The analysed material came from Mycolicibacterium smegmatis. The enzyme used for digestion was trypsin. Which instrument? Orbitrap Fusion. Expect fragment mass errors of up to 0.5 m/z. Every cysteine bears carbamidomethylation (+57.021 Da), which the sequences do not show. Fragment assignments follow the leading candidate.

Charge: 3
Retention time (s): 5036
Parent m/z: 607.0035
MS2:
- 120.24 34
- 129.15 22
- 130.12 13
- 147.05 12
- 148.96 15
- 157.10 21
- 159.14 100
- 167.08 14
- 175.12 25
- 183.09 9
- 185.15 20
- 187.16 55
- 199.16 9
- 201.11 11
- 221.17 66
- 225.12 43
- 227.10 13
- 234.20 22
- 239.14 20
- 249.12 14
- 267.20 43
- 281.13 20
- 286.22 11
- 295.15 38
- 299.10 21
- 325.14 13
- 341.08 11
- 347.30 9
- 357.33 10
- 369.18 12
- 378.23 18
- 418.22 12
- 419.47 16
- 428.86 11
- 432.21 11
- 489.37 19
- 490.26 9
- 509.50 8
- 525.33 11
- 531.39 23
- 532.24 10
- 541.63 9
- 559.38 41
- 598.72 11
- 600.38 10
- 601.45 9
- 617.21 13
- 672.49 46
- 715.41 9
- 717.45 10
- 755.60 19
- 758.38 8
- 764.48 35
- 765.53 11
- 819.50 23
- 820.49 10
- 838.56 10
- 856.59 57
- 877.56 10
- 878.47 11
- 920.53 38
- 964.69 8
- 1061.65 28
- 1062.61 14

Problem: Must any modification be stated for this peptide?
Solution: No, none to report.

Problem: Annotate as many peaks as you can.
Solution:
147.05 → y1 +K
234.20 → y2 +S
347.30 → y3 +L
418.22 → y4 +A
489.37 → y5 +A
764.48 → y7 +FQ
877.56 → y8 +I
964.69 → y9 +S
1061.65 → y10 +P
531.39 → y10++
187.16 → b2 +SV
286.22 → b3 +V
758.38 → b8
129.15 → y1-H2O
600.38 → y6-NH3
525.33 → b6-H2O
419.47 → b9-H2O++
159.14 → a2
120.24 → Imm-F
765.53 → y7 iso1
1062.61 → y10 iso1

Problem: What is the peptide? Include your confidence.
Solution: SVVGVTTNPSIFQAALSK (confidence 99%)

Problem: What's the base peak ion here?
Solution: You are looking at a2 at m/z 159.14, which corresponds to the first 2 residues (SV), charge 1+, minus CO.

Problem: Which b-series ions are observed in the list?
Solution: b2, b3 and b8.